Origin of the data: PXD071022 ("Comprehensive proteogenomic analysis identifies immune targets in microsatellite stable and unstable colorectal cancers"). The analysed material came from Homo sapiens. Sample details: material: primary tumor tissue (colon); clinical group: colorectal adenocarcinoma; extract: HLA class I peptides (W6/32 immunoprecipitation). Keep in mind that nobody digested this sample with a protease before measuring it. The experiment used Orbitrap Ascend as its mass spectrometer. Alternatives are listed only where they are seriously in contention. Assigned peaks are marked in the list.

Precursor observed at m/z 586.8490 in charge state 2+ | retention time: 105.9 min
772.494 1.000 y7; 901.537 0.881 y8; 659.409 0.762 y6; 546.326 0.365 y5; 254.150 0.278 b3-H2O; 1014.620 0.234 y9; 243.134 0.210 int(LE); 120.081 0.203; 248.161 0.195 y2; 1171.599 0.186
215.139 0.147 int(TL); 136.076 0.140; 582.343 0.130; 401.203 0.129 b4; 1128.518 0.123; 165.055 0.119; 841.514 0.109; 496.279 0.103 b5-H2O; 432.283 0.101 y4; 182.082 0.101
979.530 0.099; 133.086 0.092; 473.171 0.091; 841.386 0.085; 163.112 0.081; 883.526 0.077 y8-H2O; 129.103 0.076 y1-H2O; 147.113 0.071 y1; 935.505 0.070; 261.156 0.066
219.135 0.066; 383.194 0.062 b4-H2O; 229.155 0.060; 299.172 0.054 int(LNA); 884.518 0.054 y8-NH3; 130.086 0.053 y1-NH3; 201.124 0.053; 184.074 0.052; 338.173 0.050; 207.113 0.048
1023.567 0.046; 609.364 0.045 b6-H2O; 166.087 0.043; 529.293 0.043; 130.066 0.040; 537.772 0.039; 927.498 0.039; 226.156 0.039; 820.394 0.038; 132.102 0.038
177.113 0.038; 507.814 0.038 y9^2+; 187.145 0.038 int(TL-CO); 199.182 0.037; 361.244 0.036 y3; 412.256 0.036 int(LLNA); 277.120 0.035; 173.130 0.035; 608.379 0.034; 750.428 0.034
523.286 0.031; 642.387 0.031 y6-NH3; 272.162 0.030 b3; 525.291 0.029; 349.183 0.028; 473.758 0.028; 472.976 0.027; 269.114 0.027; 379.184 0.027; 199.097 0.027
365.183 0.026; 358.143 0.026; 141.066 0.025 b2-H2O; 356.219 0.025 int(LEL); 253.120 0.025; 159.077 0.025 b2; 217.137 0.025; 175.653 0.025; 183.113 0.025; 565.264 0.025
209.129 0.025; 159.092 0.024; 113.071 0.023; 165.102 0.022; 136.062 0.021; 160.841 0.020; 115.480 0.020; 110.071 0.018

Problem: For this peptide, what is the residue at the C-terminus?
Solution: Lysine, K.

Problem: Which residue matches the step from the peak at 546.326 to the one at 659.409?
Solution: Measured gap 113.083 versus residue mass 113.084: a match to leucine or isoleucine (L/I).

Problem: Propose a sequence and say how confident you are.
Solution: {"GTLELLNALTK": "99%"}

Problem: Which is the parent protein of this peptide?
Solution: Phospholipid-transporting ATPase ABCA1 (ABCA1, O95477), residues 1400 to 1410.

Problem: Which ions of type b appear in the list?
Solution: b2, b3 and b4.